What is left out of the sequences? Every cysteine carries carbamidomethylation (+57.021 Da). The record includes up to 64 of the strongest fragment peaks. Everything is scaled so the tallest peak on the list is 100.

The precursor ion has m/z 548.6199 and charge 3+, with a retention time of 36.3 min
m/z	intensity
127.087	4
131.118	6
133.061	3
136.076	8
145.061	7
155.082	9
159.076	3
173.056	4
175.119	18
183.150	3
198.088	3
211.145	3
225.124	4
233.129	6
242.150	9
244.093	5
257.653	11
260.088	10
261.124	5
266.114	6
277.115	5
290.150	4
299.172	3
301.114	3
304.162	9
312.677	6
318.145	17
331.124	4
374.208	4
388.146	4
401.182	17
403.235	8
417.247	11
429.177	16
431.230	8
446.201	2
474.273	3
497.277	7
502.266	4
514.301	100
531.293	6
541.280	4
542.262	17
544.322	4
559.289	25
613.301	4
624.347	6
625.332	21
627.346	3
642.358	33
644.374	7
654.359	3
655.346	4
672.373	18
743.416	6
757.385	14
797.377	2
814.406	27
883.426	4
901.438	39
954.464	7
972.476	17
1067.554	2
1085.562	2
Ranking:
  LQGPYLASGDQPLER: secure, 99%
Modifications: none
Precursor error: +3.9 ppm
Protein match: Voltage-dependent L-type calcium channel subunit beta-1 (CACNB1, Q02641)
Organism: Homo sapiens
Order not shown by the fragments: L1-Q2, P4-Y5
Fragment matches: 127.087 int(GP-CO), 136.076 imm. Y, 145.061 int(SG), 155.082 int(GP), 159.076 int(AS), 173.056 int(GD), 175.119 y1, 183.150 int(PL-CO), 211.145 int(PL), 225.124 b2-NH3, 233.129 int(PY-CO), 242.150 b2, 244.093 int(DQ), 257.653 y4^2, 260.088 int(SGD), 261.124 int(PY), 299.172 b3, 301.114 int(GDQ), 304.162 y2, 312.677 y5-H2O^2, 318.145 int(GPY), 331.124 int(ASGD), 374.208 int(PYL), 388.146 int(SGDQ), 417.247 y3, 431.230 int(GPYL), 446.201 int(QGPY), 497.277 y4-NH3, 514.301 y4, 531.293 a5, 541.280 b5-H2O, 542.262 b5-NH3, 559.289 b5, 624.347 y5-H2O, 625.332 y5-NH3, 642.358 y5, 644.374 a6, 654.359 b6-H2O, 655.346 b6-NH3, 672.373 b6, 743.416 b7, 757.385 y6, 797.377 y7-NH3, 814.406 y7, 883.426 y8-H2O, 901.438 y8, 954.464 y9-H2O, 972.476 y9, 1067.554 y10-H2O, 1085.562 y10

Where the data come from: The sample was obtained from Homo sapiens. Method used for fragmentation: HCD.